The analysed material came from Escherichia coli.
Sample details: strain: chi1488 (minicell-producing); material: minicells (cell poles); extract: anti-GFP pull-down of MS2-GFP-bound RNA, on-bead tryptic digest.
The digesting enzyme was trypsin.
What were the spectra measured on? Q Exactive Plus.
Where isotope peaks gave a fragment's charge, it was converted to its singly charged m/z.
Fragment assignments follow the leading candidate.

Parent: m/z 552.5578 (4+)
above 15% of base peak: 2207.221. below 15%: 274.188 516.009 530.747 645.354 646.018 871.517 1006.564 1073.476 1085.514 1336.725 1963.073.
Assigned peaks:
p: 2207.221
y17-NH3: 1963.073
b17^3: 645.354
y7: 871.517
b12: 1336.725
y2: 274.188
Possible peptides:
1. VQTARPNRINGEIRAQEVR, 0.60